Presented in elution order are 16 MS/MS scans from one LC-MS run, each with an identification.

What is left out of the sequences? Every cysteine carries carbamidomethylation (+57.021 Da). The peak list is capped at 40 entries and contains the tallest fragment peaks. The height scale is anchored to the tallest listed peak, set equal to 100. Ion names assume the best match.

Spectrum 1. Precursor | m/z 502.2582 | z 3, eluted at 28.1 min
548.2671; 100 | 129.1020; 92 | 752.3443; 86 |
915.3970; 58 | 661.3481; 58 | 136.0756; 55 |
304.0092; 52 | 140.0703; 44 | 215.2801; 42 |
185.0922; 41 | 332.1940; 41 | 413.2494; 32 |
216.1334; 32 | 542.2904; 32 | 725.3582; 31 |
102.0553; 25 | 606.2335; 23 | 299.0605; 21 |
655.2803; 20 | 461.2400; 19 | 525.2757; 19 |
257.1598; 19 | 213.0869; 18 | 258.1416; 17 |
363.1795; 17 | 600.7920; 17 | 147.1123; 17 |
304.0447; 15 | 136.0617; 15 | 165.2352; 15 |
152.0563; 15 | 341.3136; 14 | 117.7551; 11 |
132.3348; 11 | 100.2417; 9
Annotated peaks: y1 +K (147.1123), y3 +GQ (332.1940), y4 +E (461.2400), y5 +S (548.2671), y6 +L (661.3481), b4 (413.2494), b5 +E (542.2904), y1-H2O (129.1020), y2-H2O (257.1598), y2-NH3 (258.1416), b7-H2O (725.3582), b7-H2O^2+ (363.1795), imm. E (102.0553)
Top hit: KGNIENSTLSEGQK
ID confidence: confident
Theoretical neutral mass: 1503.7529 Da
Precursor neutral mass: 1503.753 Da

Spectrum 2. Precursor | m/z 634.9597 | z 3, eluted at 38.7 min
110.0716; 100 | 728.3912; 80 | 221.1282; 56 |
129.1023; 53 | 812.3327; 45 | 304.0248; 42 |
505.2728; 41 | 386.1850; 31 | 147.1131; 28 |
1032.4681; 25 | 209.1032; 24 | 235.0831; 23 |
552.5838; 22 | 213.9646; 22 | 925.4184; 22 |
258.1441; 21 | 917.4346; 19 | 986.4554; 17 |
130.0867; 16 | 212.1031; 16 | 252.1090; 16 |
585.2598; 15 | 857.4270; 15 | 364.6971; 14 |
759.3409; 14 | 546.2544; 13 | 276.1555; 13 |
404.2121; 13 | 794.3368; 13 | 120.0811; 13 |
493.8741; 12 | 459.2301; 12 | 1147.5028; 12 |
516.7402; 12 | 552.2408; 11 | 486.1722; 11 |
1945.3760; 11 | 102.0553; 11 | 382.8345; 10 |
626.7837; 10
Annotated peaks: y1 +K (147.1131), y2 +E (276.1555), y3 +Q (404.2121), y6 +PNL (728.3912), y6^2+ (364.6971), y7 +E (857.4270), y13^2+ (759.3409), b3 +TFH (386.1850), y1-H2O (129.1023), y1-NH3 (130.0867), y2-H2O (258.1441), a2 (221.1282), internal-HA (209.1032), internal-PN (212.1031), imm. E (102.0553), imm. H (110.0716), imm. F (120.0811)
Top hit: TFHAGDKCEEPNLQEK
ID confidence: probable
Theoretical neutral mass: 1901.8578 Da
Protein match: Elongation factor P (efp, A0AAI8MLU7)
Precursor neutral mass: 1901.857 Da

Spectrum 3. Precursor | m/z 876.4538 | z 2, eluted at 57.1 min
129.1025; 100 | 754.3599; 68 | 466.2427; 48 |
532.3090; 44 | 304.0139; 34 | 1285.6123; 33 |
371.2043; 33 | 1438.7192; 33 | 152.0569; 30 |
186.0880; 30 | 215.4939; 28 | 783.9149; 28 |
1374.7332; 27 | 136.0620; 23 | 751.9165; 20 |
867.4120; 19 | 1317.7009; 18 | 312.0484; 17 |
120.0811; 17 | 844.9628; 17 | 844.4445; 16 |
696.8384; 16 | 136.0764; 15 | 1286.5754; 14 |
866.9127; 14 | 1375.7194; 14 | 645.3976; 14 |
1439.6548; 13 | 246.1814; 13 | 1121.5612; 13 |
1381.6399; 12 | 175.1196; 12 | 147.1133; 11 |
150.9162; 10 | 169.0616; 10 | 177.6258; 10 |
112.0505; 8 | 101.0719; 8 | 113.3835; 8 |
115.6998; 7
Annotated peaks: y1 +K (147.1133), y2 +V (246.1814), y5 +GTQ (532.3090), y6 +I (645.3976), y13 (1438.7192), y14^2+ +K (783.9149), b2 +GQ (186.0880), b4 +KG (371.2043), y1-H2O (129.1025), y12-CH4SO (1317.7009), y13-CH4SO (1374.7332), y14-CH4SO^2+ (751.9165), b2-NH3 (169.0616), imm. Q (101.0719), imm. Y (136.0764)
Top hit: GQKGPYEM[Oxidation]SLIGTQVK
ID confidence: probable
Theoretical neutral mass: 1750.8924 Da
Protein match: Membrane-bound hydrogenase 1 large subunit (hyaB, A0AAI8QGT9)
Precursor neutral mass: 1750.893 Da

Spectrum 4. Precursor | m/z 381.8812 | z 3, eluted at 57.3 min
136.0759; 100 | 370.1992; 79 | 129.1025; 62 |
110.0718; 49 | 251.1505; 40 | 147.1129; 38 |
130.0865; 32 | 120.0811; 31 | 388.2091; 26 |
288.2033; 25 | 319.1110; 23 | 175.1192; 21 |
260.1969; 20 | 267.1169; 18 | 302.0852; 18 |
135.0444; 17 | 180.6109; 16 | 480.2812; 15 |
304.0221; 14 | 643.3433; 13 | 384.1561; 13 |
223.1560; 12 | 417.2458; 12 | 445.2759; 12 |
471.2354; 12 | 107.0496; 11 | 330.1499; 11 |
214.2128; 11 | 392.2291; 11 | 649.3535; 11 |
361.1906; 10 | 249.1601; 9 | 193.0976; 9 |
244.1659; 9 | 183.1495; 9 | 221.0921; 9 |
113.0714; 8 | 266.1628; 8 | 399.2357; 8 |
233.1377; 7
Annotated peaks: y1 +K (147.1129), y2 +L (260.1969), y4 +GY (480.2812), y5 +Y (643.3433), b2 +HL (251.1505), b3 +H (388.2091), b6^2+ +IYG (361.1906), y1-H2O (129.1025), y1-NH3 (130.0865), b2-H2O (233.1377), b3-H2O (370.1992), a2 (223.1560), internal-YG-CO (193.0976), internal-YG (221.0921), internal-YGY (384.1561), internal-HIYG (471.2354), imm. H (110.0718), imm. Y (136.0759)
Top hit: HLHIYGYLK
ID confidence: confident
Theoretical neutral mass: 1142.6237 Da
Protein match: ABC transporter ATP-binding protein (HCBAA847_1352, A0AAI8MJE1)
Precursor neutral mass: 1142.622 Da

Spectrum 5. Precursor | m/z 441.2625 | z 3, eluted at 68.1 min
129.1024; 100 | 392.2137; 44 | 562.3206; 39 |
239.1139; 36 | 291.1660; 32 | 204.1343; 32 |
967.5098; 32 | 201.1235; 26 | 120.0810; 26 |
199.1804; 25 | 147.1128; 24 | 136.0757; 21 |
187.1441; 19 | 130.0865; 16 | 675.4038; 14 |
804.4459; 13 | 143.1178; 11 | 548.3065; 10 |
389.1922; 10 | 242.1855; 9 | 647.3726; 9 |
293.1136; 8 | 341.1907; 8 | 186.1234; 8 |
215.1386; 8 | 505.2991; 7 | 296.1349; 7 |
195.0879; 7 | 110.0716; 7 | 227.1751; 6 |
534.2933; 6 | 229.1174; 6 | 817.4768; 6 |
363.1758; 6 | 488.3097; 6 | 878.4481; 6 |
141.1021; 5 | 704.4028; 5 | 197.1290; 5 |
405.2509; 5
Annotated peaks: y1 +K (147.1128), y2 +G (204.1343), y3 +S (291.1660), y4 +T (392.2137), y5 +L (505.2991), y6 +G (562.3206), y7 +L (675.4038), y8 +E (804.4459), y9 +Y (967.5098), y10^2+ +K (548.3065), b2 +IL (227.1751), b5 +KYE (647.3726), b7 +LG (817.4768), y1-H2O (129.1024), y1-NH3 (130.0865), y2-H2O (186.1234), a2 (199.1804), internal-LT-CO (187.1441), internal-LT-H2O (197.1290), internal-LT (215.1386), internal-LK (242.1855), internal-YE (293.1136), internal-LKY (405.2509), internal-LKYE (534.2933), imm. Y (136.0757)
Top hit: ILKYELGLTSGK
ID confidence: confident
Theoretical neutral mass: 1320.7653 Da
Precursor neutral mass: 1320.766 Da

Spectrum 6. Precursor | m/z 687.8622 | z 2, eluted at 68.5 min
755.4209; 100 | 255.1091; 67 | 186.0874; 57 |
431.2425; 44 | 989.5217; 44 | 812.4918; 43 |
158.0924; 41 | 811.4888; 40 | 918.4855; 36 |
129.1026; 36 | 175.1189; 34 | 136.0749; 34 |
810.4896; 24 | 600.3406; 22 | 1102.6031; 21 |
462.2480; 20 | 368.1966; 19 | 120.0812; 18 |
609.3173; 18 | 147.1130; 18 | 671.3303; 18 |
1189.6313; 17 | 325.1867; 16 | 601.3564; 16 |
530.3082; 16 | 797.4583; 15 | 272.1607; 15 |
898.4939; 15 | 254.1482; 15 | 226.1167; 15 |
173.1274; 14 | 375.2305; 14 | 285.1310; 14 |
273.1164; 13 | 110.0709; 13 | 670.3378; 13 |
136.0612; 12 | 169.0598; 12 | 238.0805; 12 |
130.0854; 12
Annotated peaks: y1 +K (147.1130), y3 +HF (431.2425), y4 +V (530.3082), y6 +PQ (755.4209), y7 +Y (918.4855), y8 +A (989.5217), y9 +L (1102.6031), y10 +S (1189.6313), b2 +NA (186.0874), b3 +S (273.1164), y1-H2O (129.1026), y1-NH3 (130.0854), b2-NH3 (169.0598), b3-H2O (255.1091), b4-H2O (368.1966), a2 (158.0924), internal-PQ (226.1167), internal-ASL-H2O (254.1482), internal-ASL (272.1607), internal-PQV (325.1867), internal-PQVH (462.2480), internal-PQVHF (609.3173), imm. H (110.0709), imm. F (120.0812), imm. Y (136.0749)
Top hit: NASLAYPQVHFK
ID confidence: confident
Theoretical neutral mass: 1373.7092 Da
Protein match: Uncharacterized protein (HCBAA847_0761, A0AAI8MMG8)
Precursor neutral mass: 1373.710 Da

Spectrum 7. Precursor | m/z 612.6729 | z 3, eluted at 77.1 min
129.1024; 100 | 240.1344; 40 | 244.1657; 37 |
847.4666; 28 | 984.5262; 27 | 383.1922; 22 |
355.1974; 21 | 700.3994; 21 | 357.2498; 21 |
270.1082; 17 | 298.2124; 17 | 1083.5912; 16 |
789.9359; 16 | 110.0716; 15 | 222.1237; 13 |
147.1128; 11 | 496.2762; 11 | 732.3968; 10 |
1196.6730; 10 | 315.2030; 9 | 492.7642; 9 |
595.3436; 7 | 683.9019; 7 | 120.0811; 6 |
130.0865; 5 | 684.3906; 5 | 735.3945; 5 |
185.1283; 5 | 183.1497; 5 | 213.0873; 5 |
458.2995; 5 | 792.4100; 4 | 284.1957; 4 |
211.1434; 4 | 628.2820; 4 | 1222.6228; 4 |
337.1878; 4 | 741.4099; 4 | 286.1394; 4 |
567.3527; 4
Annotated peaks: y1 +K (147.1128), y3 +PL (357.2498), y4 +T (458.2995), y7 +GGQ (700.3994), y8 +F (847.4666), y9 +H (984.5262), y9^2+ (492.7642), y10 +V (1083.5912), y11 +I (1196.6730), y13^2+ +GI (683.9019), y14^2+ +D (741.4099), y15^2+ +P (789.9359), b3 +EKP (355.1974), y1-H2O (129.1024), y1-NH3 (130.0865), y14-H2O^2+ (732.3968), b2-H2O (240.1344), b3-H2O (337.1878), internal-PL-CO (183.1497), internal-PL (211.1434), internal-PD (213.0873), internal-PDG (270.1082), internal-GII (284.1957), internal-DGI (286.1394), internal-PDGI (383.1922), internal-PDGII (496.2762), internal-PDGIIV (595.3436), imm. H (110.0716), imm. F (120.0811)
Top hit: EKPDGIIVHFGGQTPLK
ID confidence: confident
Theoretical neutral mass: 1834.9941 Da
Protein match: Carbamoyl phosphate synthase large chain (carB, A0AAI8QGU9)
Precursor neutral mass: 1834.997 Da

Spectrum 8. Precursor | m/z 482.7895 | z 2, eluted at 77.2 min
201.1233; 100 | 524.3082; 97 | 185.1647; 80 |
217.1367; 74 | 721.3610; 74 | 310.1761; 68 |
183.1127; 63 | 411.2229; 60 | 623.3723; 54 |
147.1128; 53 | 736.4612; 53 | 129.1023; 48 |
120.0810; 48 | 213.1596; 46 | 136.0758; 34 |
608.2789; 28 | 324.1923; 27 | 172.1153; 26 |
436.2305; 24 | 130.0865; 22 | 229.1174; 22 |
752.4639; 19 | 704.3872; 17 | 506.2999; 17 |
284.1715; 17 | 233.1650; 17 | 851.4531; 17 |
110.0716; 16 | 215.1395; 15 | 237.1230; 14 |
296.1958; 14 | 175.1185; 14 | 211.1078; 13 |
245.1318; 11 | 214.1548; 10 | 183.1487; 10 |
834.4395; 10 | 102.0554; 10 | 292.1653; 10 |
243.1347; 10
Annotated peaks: y1 +K (147.1128), y2 +Y (310.1761), y3 +T (411.2229), y4 +L (524.3082), y5 +V (623.3723), y6 +L (736.4612), b2 +EV (229.1174), y1-H2O (129.1023), y1-NH3 (130.0865), y2-H2O (292.1653), y4-H2O (506.2999), b2-H2O (211.1078), b3-H2O (324.1923), a1 (102.0554), a2 (201.1233), internal-VL-CO (185.1647), internal-VL (213.1596), internal-LT (215.1395), imm. Y (136.0758)
Top hit: EVLVLTYK
ID confidence: confident
Theoretical neutral mass: 963.5641 Da
Protein match: Acetyltransferase (HCBAA847_2214, A0AAI8MPK8)
Precursor neutral mass: 963.564 Da

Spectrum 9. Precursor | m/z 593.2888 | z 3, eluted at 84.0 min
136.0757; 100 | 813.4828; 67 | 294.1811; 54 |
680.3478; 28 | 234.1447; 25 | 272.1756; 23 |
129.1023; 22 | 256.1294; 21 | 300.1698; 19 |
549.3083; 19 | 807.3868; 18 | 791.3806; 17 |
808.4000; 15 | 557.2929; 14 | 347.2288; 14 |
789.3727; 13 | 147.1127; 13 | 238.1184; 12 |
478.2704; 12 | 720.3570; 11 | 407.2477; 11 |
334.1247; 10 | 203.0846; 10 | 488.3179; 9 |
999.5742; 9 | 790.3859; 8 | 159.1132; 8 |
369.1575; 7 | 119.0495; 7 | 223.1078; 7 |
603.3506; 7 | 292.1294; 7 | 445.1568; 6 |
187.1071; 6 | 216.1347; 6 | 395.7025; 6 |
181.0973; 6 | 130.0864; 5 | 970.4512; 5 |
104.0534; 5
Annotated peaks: y1 +K (147.1127), y2 +S (234.1447), y3 +L (347.2288), y4 +M (478.2704), y5 +A (549.3083), y6 +M (680.3478), y7 +Q (808.4000), b5 (557.2929), b6 +Y (720.3570), b7 +S (807.3868), b8 +Y (970.4512), y1-H2O (129.1023), y1-NH3 (130.0864), y2-H2O (216.1347), y7-NH3 (791.3806), y7-H2O^2+ (395.7025), b7-H2O (789.3727), internal-MA (203.0846), internal-YQ (292.1294), internal-MAM (334.1247), imm. M (104.0534), imm. Y (136.0757)
Top hit: KLEADYSYQMAMLSK
ID confidence: confident
Theoretical neutral mass: 1776.8426 Da
Protein match: CzcB-like barrel-sandwich hybrid domain-containing protein (HCBAA847_0629, A0AAI8QFR2)
Precursor neutral mass: 1776.845 Da

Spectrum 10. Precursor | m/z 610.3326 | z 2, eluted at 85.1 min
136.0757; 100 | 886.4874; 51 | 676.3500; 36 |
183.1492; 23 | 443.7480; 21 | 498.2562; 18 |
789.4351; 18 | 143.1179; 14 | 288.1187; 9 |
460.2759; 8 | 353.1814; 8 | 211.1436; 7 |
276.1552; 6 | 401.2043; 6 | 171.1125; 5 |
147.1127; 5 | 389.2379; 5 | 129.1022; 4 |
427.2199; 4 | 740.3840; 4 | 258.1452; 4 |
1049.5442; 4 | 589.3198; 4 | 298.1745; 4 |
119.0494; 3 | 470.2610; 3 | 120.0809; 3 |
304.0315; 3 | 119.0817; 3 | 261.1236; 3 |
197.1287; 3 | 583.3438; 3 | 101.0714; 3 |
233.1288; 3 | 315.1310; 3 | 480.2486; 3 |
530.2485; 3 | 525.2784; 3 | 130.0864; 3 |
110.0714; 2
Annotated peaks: y1 +K (147.1127), y2 +E (276.1552), y3 +I (389.2379), y4 +A (460.2759), y5 +E (589.3198), y6 +S (676.3500), y7 +I (789.4351), y8 +P (886.4874), y8^2+ (443.7480), y9 +Y (1049.5442), y9^2+ (525.2784), b2 +GL (171.1125), y1-H2O (129.1022), y1-NH3 (130.0864), y2-H2O (258.1452), a2 (143.1179), internal-PI-CO (183.1492), internal-PI (211.1436), internal-YP-CO (233.1288), internal-YP (261.1236), internal-SEA (288.1187), internal-PIS (298.1745), internal-ISEA (401.2043), internal-PISE (427.2199), internal-PISEA (498.2562), imm. Y (136.0757)
Top hit: GLYPISEAIEK
ID confidence: confident
Theoretical neutral mass: 1218.6496 Da
Protein match: Citrate synthase (prpC, A0AAI8MNJ9)
Precursor neutral mass: 1218.651 Da

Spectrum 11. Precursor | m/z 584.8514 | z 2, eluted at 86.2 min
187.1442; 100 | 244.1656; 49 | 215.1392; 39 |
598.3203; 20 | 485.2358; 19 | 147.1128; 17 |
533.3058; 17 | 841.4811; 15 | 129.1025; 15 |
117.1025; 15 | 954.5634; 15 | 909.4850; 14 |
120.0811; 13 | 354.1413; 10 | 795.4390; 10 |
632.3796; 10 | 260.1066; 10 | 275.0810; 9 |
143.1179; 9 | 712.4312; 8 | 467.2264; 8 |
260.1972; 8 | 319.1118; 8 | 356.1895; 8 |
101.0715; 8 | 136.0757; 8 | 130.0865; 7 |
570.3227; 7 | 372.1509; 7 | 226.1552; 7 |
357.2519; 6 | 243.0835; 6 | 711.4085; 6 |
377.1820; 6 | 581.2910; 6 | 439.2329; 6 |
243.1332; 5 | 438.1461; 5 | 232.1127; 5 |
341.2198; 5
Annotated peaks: y1 +K (147.1128), y2 +P (244.1656), y3 +I (357.2519), y6 +QNL (712.4312), y7 +E (841.4811), y8 +I (954.5634), b2 +TL (215.1392), y1-H2O (129.1025), y1-NH3 (130.0865), y2-H2O (226.1552), a2 (187.1442), internal-IE (243.1332), internal-NLI (341.2198), internal-EQN-H2O (354.1413), internal-EQN (372.1509), internal-IEQN (485.2358), imm. Q (101.0715)
Top hit: TLIEQNLIPK
ID confidence: confident
Theoretical neutral mass: 1167.6863 Da
Protein match: 2-isopropylmalate synthase (leuA, A0AAI8MPV0)
Precursor neutral mass: 1167.688 Da
Looks chimeric with: VCNYVSWIK, charge 2, m/z 584.80; its peaks: b2 (260.1066), y2 (260.1972), y4 (533.3058), y5 (632.3796), y6 (795.4390), y7 (909.4850)

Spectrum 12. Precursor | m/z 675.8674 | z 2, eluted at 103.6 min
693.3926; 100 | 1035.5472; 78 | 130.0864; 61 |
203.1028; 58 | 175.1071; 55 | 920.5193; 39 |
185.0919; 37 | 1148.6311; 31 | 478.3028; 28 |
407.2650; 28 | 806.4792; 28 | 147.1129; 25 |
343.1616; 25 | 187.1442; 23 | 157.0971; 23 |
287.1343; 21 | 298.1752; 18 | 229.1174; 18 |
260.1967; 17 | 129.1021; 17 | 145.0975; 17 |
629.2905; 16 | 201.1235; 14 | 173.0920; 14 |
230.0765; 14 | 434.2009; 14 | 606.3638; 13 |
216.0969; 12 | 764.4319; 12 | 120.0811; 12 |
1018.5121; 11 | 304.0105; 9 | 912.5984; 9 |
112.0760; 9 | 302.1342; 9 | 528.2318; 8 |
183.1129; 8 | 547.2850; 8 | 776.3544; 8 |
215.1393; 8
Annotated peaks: y1 +K (147.1129), y2 +L (260.1967), y3 +F (407.2650), y4 +A (478.3028), y5 +Q (606.3638), y6 +S (693.3926), y7 +I (806.4792), y8 +N (920.5193), y9 +D (1035.5472), y10 +I (1148.6311), b2 +TT (203.1028), y1-H2O (129.1021), y1-NH3 (130.0864), y9-NH3 (1018.5121), b2-H2O (185.0919), b3-H2O (298.1752), b5-NH3 (528.2318), a2 (175.1071), internal-IS-H2O (183.1129), internal-TI-CO (187.1442), internal-IS (201.1235), internal-TI (215.1393), internal-SQ (216.0969), internal-ID (229.1174), internal-DN (230.0765), internal-SQA (287.1343), internal-IDN (343.1616), internal-SQAF (434.2009), imm. F (120.0811)
Top hit: TTIDNISQAFLK
ID confidence: confident
Theoretical neutral mass: 1349.7191 Da
Protein match: Phosphoenolpyruvate carboxylase (ppc, A0AAI8QHA9)
Precursor neutral mass: 1349.720 Da

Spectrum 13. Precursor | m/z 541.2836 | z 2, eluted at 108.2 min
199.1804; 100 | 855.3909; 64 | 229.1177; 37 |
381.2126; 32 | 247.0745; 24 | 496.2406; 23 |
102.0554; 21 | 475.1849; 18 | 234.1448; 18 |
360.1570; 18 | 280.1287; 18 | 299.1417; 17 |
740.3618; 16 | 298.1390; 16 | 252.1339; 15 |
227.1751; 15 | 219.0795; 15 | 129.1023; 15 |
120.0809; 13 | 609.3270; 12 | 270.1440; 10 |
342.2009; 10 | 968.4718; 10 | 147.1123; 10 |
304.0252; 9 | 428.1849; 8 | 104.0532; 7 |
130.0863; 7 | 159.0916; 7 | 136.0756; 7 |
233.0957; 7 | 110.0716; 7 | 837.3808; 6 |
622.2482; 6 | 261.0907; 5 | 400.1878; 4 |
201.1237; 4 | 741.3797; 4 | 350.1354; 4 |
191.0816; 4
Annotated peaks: y1 +K (147.1123), y2 +S (234.1448), y3 +F (381.2126), y4 +D (496.2406), y5 +L (609.3270), y6 +M (740.3618), y7 +D (855.3909), y8 +I (968.4718), b2 +LI (227.1751), b3 +D (342.2009), y1-H2O (129.1023), y1-NH3 (130.0863), y7-H2O (837.3808), a2 (199.1804), internal-ID-CO (201.1237), internal-DM-CO (219.0795), internal-ID (229.1177), internal-DM (247.0745), internal-DFS (350.1354), internal-IDM (360.1570), internal-DMLD (475.1849), imm. M (104.0532), imm. F (120.0809)
Top hit: LIDMLDFSK
ID confidence: confident
Theoretical neutral mass: 1080.5525 Da
Precursor neutral mass: 1080.553 Da

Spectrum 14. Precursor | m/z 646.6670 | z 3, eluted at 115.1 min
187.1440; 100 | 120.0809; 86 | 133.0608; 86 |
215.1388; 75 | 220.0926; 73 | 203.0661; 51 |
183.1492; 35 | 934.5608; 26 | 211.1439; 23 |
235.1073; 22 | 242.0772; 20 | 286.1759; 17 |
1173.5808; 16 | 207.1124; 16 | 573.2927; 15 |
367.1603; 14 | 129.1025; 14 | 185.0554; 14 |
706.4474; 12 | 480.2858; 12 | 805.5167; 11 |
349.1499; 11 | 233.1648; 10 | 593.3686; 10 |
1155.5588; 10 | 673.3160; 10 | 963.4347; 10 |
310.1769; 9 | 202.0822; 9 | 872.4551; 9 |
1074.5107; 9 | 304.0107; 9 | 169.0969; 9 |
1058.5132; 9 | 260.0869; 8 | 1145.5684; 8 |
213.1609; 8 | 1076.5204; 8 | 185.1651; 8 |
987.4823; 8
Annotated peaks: y1 +N (133.0608), y2 +S (220.0926), y3 +F (367.1603), b2 +TL (215.1388), b3 +A (286.1759), y2-H2O (202.0822), y2-NH3 (203.0661), y3-H2O (349.1499), a2 (187.1440), internal-AP (169.0969), internal-PI-CO (183.1492), internal-VI-CO (185.1651), internal-FS-CO (207.1124), internal-PI (211.1439), internal-VI (213.1609), internal-FS (235.1073), internal-PIFGEE (673.3160), imm. F (120.0809)
Top hit: TLAPIFGEEKADSVIFSN
ID confidence: probable
Theoretical neutral mass: 1936.9782 Da
Precursor neutral mass: 1936.979 Da
Looks chimeric with: DSGVEVIIGLYK, charge 2, m/z 646.86; its peaks: b3 (260.0869), y2 (310.1769), y5 (593.3686), y6 (706.4474), y7 (805.5167), y8 (934.5608)

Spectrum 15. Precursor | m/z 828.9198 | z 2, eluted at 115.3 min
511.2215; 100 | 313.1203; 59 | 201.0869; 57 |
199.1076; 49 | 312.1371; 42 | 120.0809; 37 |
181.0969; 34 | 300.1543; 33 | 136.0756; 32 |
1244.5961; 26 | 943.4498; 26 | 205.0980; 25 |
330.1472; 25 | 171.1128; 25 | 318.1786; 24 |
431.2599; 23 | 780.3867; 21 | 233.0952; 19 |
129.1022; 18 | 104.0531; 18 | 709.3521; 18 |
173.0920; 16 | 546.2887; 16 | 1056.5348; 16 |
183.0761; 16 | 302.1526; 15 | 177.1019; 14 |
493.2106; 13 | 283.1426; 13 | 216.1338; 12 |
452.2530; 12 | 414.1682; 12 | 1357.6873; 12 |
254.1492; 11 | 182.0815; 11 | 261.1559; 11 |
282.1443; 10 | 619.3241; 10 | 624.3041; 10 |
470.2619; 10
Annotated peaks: y2 +NK (261.1559), y3 +G (318.1786), y4 +L (431.2599), y5 +D (546.2887), y6 +Y (709.3521), y7 +A (780.3867), y8 +Y (943.4498), y9 +L (1056.5348), y11 +GM (1244.5961), y12 +I (1357.6873), b2 +EA (201.0869), b3 +V (300.1543), b5 +IG (470.2619), y1-H2O (129.1022), b2-H2O (183.0761), b3-H2O (282.1443), b5-H2O (452.2530), a2 (173.0920), internal-AV (171.1128), internal-IGM (302.1526), imm. M (104.0531), imm. Y (136.0756)
Top hit: EAVIGMLYAYDLGNK
ID confidence: confident
Theoretical neutral mass: 1655.8229 Da
Protein match: Transcription antitermination protein NusB (nusB, A0AAI8MMK1)
Precursor neutral mass: 1655.825 Da

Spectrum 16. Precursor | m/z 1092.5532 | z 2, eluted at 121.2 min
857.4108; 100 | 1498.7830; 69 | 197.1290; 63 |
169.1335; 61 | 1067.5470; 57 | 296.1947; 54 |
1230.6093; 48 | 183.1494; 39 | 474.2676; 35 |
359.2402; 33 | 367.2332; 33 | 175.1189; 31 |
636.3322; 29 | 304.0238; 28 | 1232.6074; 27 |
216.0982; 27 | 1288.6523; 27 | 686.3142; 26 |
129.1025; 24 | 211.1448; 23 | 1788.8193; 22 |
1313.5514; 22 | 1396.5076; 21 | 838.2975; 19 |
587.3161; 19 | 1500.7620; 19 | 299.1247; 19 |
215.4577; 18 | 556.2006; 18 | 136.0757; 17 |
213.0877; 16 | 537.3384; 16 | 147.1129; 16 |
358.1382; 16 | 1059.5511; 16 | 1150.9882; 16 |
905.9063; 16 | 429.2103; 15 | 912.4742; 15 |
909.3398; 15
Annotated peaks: y1 +K (147.1129), y5 (636.3322), y7 +YL (912.4742), y8 +F (1059.5511), y10 +TQ (1288.6523), y12 +PI (1498.7830), b2 +SQ (216.0982), b6 (686.3142), y1-H2O (129.1025), b5-NH3 (556.2006), internal-QDN (358.1382), internal-PITQF (587.3161), imm. Y (136.0757)
Top hit: SQQDNLPITQFYLFDNLK
ID confidence: probable
Theoretical neutral mass: 2183.0899 Da
Precursor neutral mass: 2183.092 Da

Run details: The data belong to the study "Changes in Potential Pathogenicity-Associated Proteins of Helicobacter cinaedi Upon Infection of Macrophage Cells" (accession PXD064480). Sampled organism(s): Helicobacter cinaedi CCUG 18818 = ATCC BAA-847. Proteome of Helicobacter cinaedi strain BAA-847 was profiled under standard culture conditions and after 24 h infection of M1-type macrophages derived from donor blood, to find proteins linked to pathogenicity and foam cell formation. Conditions of this sample: strain: ATCC BAA-847. Enzyme used for proteolysis: trypsin. Instrument: Q Exactive HF.